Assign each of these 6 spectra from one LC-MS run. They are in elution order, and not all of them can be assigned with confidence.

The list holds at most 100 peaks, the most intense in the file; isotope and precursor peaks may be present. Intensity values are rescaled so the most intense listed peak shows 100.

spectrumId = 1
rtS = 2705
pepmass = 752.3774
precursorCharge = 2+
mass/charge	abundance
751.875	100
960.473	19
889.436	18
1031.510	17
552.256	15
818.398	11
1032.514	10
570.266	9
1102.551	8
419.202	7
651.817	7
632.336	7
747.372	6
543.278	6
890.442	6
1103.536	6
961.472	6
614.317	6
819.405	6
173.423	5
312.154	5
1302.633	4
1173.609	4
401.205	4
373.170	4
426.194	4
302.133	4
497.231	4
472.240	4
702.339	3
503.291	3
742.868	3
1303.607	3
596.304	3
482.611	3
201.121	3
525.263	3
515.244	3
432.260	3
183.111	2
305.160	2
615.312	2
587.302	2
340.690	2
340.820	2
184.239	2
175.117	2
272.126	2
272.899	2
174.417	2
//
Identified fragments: b2-H2O at 183.111; b2 at 201.121; int. EAA at 272.126; int. TEA at 302.133; b3-H2O at 312.154; int. TEAA at 373.170; b4 at 401.205; y3 at 432.260; b5 at 472.240; y4 at 503.291; b6-H2O at 525.263; b6 at 543.278; y12^2+ at 587.302; b7-H2O at 596.304; b7 at 614.317; y5-NH3 at 615.312; y5 at 632.336; y13^2+ at 651.817; y14^2+ at 702.339; p-H2O^2+ at 742.868; y6 at 747.372; p^2+ at 751.875; y7 at 818.398; y7 iso1 at 819.405; y8 at 889.436; y8 iso1 at 890.442; y9 at 960.473; y9 iso1 at 961.472; y10 at 1031.510; y10 iso1 at 1032.514; y11 at 1102.551; y12 at 1173.609; y13 at 1302.633
Top hit: VTEAAAAAADEAREK via the M+1 peak
Confidence: 99%

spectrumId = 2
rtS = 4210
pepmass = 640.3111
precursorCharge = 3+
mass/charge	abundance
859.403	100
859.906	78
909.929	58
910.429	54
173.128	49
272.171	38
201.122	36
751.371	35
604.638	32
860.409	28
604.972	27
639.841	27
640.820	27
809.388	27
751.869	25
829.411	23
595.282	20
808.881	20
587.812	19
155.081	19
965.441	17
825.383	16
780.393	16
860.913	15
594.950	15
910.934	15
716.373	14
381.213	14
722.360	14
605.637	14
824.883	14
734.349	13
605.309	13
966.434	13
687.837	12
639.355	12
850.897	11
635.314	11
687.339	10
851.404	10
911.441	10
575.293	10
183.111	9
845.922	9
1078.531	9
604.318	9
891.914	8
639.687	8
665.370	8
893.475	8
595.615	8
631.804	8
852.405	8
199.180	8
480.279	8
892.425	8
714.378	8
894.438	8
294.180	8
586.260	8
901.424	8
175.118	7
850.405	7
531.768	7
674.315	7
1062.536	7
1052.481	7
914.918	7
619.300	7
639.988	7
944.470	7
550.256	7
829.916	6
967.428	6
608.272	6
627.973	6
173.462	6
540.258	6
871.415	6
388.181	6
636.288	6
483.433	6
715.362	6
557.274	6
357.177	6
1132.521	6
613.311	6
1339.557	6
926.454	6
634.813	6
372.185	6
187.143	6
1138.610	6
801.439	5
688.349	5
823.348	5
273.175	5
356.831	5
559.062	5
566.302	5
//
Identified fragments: a2 at 173.128; b2-H2O at 183.111; b2 at 201.122; y2 at 294.180; y3 at 381.213; y4 at 480.279; y12^2+ at 687.339; y12^2+ iso1 at 687.837; y6 at 714.378; y13^2+ at 751.371; y13^2+ iso1 at 751.869; y14^2+ at 808.881; y14^2+ iso1 at 809.388; y15-H2O^2+ at 850.405; y15-NH3^2+ at 850.897; y15-NH3^2+ iso1 at 851.404; y15^2+ at 859.403; y15^2+ iso1 at 859.906; y15^2+ iso2 at 860.409; y15^2+ iso3 at 860.913; y16-NH3^2+ at 901.424; y16^2+ at 909.929; y16^2+ iso1 at 910.429; y16^2+ iso2 at 910.934; y16^2+ iso3 at 911.441; y8-H2O at 926.454; y8 at 944.470
Top hit: VTTDQGRTDTEYAVSFK via the M+1 peak
Confidence: 99%

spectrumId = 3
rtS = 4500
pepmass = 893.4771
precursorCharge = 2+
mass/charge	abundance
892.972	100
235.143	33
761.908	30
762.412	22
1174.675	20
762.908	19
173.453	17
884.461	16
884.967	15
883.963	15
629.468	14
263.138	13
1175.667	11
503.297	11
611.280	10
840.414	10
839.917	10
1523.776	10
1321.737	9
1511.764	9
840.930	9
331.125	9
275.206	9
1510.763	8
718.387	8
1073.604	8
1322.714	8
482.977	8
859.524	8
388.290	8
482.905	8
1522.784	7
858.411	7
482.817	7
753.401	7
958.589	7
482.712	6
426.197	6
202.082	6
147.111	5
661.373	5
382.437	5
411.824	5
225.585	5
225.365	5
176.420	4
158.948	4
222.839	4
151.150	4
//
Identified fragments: y1 at 147.111; int. SN at 202.082; a2 at 235.143; b2 at 263.138; y2 at 275.206; y3 at 388.290; b5 at 611.280; y5 at 629.468; y11^2+ at 661.373; y12^2+ at 718.387; y13-NH3^2+ at 753.401; y13^2+ at 761.908; y13^2+ iso1 at 762.412; y13^2+ iso2 at 762.908; y7 at 859.524; p-H2O^2+ at 883.963; p-H2O^2+ iso1 at 884.461; p-H2O^2+ iso2 at 884.967; p^2+ at 892.972; y8 at 958.589; y9 at 1073.604; y10 at 1174.675; y11 at 1321.737; b13 at 1510.763; b13 iso1 at 1511.764; y13 at 1522.784; y13 iso1 at 1523.776
Top hit: YVSNFTDVDDKIIKK via the M+1 peak
Confidence: 99%

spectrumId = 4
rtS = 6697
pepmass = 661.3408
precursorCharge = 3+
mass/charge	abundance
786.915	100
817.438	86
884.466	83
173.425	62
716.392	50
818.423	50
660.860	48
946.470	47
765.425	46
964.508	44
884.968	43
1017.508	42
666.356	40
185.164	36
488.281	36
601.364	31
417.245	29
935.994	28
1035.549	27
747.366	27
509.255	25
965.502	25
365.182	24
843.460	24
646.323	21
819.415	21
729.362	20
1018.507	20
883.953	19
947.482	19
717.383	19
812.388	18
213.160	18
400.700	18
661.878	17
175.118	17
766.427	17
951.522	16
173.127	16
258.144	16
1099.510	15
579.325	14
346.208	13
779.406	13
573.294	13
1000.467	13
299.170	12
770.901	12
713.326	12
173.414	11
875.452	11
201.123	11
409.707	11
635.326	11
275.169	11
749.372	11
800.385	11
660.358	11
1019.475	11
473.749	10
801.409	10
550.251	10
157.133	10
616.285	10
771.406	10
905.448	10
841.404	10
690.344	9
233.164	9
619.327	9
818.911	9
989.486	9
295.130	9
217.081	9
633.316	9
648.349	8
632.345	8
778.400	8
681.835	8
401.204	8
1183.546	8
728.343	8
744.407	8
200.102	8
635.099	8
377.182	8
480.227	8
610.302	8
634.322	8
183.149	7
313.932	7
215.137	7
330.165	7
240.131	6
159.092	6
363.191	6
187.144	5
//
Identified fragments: a2 at 183.149; y2-NH3 at 258.144; y2 at 275.169; int. TDL at 330.165; y3 at 346.208; int. TDLA at 401.204; y4 at 417.245; y9-H2O^2+ at 473.749; y5 at 488.281; y11-H2O^2+ at 573.294; y6 at 601.364; b6 at 646.323; y7 at 716.392; b7-H2O at 729.362; b7 at 747.366; b8-H2O at 800.385; y8 at 817.438; b9 at 946.470; y9 at 964.508; b10-NH3 at 1000.467; b10 at 1017.508; b10 iso1 at 1018.507; y10 at 1035.549
Top hit: LPSGYQTAQAFTDLAAAQK via the M+1 peak
Confidence: 99%

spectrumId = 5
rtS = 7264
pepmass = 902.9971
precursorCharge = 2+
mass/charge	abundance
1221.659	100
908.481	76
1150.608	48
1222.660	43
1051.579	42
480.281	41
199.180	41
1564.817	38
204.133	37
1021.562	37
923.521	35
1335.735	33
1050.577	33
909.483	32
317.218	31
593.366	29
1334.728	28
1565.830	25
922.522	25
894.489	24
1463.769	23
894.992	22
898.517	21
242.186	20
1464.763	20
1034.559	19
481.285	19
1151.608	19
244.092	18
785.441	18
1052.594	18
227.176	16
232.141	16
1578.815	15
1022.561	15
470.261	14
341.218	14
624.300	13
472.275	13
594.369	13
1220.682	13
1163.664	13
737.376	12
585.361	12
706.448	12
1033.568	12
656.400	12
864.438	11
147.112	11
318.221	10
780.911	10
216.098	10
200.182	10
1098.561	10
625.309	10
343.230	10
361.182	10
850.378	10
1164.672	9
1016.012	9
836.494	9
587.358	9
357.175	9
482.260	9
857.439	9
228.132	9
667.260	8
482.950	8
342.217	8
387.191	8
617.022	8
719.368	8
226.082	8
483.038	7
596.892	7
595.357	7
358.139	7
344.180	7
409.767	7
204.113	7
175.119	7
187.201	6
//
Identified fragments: y1 at 147.112; a2 at 199.180; a2 iso1 at 200.182; y2 at 204.133; b2 at 227.176; y3 at 317.218; y3 iso1 at 318.221; b3 at 341.218; int. LNE at 357.175; b4 at 470.261; y4 at 480.281; y4 iso1 at 481.285; y5 at 593.366; y5 iso1 at 594.369; b6-NH3 at 624.300; y6 at 706.448; b7-NH3 at 737.376; y8 at 922.522; y8 iso1 at 923.521; y9 at 1050.577; y9 iso1 at 1051.579; y10 at 1163.664; y10 iso1 at 1164.672; y11 at 1220.682; y12 at 1334.728; y12 iso1 at 1335.735; y13 at 1463.769; y13 iso1 at 1464.763
Top hit: ILNENGIQSEILYLGK via the M+1 peak
Confidence: 99%

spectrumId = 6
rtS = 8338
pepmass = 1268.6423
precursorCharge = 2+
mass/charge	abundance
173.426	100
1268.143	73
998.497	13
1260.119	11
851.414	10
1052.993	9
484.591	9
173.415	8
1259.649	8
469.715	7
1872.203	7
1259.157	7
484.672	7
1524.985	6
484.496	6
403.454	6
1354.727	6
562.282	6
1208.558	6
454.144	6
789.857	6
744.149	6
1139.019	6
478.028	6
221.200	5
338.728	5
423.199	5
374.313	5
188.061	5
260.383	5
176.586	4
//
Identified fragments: y6 at 562.282; y9 at 851.414; y10 at 998.497; p-H2O^2+ at 1259.157; p-H2O^2+ iso1 at 1259.649; p^2+ at 1268.143; y13 at 1354.727
Top hit: IFATYTQEQVDKIFFAAASAADK via the M+1 peak
Confidence: 60%
Competing matches: something else 40%

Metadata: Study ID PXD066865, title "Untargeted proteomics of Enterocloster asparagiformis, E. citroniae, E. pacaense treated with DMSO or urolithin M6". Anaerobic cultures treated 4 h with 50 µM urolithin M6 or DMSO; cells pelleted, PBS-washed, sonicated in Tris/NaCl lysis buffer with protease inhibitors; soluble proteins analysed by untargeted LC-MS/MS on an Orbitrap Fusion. Sample conditions: material: cell lysate; treatment: vehicle (DMSO); time: 4 h. The enzyme used for digestion was trypsin. The mass spectrometer was Orbitrap Fusion.